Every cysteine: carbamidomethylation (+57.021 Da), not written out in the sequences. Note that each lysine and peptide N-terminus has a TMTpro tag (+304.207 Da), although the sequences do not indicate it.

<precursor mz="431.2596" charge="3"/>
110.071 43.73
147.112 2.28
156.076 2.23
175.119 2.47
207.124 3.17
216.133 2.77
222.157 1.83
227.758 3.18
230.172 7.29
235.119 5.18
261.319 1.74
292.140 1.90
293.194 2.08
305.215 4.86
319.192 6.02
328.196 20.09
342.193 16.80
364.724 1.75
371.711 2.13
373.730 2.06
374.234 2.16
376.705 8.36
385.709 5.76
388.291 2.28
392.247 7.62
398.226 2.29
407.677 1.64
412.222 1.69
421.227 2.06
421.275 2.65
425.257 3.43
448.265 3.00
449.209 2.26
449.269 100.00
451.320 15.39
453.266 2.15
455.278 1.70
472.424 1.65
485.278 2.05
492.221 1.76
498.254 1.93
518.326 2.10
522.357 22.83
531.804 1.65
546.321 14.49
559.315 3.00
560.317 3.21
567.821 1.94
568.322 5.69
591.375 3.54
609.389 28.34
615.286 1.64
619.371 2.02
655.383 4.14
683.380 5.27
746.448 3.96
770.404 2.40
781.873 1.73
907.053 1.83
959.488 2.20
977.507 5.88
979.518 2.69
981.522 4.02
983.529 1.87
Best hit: SGPHSAK (prob. 0.99)
Chemical formula: C44[13C]14H96N12[15N]4O16; Calculated mass: 1290.7541 Da; Error: +2.2 ppm; Intensity explained: 73%; Cleavages seen: 6 of 6; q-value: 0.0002; Protein match: Cystathionine beta-synthase (CBS, P35520); Position in protein: 19-25; Protein's organism: Homo sapiens; Observed mass: 1290.757 Da; Order not shown by the fragments: none
Marked peaks:
110.071: immonium H
207.124: int. PH-CO
235.119: int. PH
292.140: int. GPH
305.215: intact tag
342.193: b4++
364.724: y4-H2O++
373.730: y4++
376.705: b5-H2O++
385.709: b5++
392.247: b1
412.222: b6-H2O++
421.227: b6++
421.275: a2
425.257: precursor-H2O+++
449.269: b2
451.320: y1
518.326: a3
522.357: y2
546.321: b3
591.375: y3-H2O
609.389: y3
655.383: a4
683.380: b4
746.448: y4
770.404: b5

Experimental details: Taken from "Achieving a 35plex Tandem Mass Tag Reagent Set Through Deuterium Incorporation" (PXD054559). Source organism: Homo sapiens. The sample: material: cells. For digestion, trypsin was used. Ion dissociation was performed by HCD.